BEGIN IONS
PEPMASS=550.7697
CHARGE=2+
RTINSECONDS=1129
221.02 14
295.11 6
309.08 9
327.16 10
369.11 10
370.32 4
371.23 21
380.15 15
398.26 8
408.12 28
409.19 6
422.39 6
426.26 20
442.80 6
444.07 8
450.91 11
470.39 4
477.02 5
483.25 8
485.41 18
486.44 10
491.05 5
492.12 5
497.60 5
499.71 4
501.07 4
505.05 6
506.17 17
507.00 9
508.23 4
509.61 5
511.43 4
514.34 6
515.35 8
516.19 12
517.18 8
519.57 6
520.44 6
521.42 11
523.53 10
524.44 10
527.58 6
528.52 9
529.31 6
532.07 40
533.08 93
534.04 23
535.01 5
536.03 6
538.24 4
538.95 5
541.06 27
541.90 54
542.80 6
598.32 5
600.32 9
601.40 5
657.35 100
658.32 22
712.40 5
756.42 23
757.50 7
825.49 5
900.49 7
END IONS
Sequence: EAGSVGDNPVR
Posterior probability: 99%
Mods: none | Precursor error: -0.9 ppm | Backbone bonds with an ion: 6 of 10 | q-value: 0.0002 | Observed mass: 1099.525 Da
Annotation: b4-H2O 327.16, y3 371.23, b5-H2O 426.26, y9^2 450.91, b6-H2O 483.25, y4 485.41, precursor-H2O^2 541.90, b7-H2O 598.32, y5 600.32, y6 657.35, y6 isotope 658.32, b8-H2O 712.40, y7 756.42, y7 isotope 757.50, y8-H2O 825.49, y9 900.49

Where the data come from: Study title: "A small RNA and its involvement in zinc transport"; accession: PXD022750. Sample source (organism): Haloferax volcanii. Experimental condition: strain: H66; genotype: wild type; material: cells; extract: cytosolic fraction; medium: Hv-Ca medium with uracil; time: exponential phase (OD650 0.6-0.74). Cleaved with trypsin. Spectra were recorded on LTQ Orbitrap Velos using CID fragmentation. Fragments were measured at unit resolution, so match them within 0.5 m/z.